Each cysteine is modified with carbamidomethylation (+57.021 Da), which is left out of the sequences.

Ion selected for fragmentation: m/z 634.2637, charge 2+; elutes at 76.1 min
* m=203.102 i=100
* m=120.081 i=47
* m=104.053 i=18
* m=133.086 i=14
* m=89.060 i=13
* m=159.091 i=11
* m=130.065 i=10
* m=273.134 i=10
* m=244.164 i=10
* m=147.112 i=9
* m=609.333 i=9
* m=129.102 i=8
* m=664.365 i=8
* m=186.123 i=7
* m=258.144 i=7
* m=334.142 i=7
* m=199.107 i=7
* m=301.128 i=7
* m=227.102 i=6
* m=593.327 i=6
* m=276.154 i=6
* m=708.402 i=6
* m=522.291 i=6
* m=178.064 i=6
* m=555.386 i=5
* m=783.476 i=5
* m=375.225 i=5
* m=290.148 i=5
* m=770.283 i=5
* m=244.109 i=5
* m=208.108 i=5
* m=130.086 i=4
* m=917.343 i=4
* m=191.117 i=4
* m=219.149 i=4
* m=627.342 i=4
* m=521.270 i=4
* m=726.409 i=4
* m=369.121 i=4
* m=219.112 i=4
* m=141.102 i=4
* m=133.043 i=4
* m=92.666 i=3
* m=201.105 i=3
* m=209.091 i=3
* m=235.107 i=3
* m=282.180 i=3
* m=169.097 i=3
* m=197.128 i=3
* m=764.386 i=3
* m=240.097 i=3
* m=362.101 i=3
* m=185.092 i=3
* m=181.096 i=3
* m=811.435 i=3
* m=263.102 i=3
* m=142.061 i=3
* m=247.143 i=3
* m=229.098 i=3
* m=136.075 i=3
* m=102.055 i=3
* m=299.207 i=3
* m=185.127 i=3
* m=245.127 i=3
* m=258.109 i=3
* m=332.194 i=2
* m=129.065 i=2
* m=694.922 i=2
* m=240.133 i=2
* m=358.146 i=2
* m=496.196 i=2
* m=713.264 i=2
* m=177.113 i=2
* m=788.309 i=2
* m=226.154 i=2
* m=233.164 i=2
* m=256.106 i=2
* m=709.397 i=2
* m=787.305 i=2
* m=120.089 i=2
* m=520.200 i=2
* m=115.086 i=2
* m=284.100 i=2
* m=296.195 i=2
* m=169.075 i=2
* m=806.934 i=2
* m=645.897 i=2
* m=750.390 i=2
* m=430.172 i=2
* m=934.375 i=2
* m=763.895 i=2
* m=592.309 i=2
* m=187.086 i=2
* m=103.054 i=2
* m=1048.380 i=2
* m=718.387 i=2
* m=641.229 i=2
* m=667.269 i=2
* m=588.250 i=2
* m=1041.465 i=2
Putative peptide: NWGEGWGFMPS
Certainty: very high
PTMs: none
Elemental formula: C59H74N14O16S
Error: +0.0 ppm
Matched intensity: 42%
Cleavages seen: 5 of 10
Peak labels:
* 102.055 = imm E
* 104.053 = imm M
* 120.081 = imm F
* 159.091 = imm W
* 185.092 = y(2)-H2O
* 201.105 = int(MP-CO)
* 203.102 = y(2)
* 229.098 = int(MP)
* 273.134 = a(2)
* 284.100 = b(2)-NH3
* 301.128 = b(2)
* 334.142 = y(3)
* 358.146 = b(3)
* 430.172 = int(WGEG)
* 713.264 = b(6)-NH3
* 770.283 = b(7)-NH3
* 787.305 = b(7)
* 917.343 = b(8)-NH3
* 934.375 = b(8)
* 1048.380 = b(9)-NH3

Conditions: This sample is of Homo sapiens origin. Sample conditions: material: saliva. Enzymatic digestion was performed using trypsin. Tandem mass spectra were obtained on Q Exactive by means of HCD fragmentation.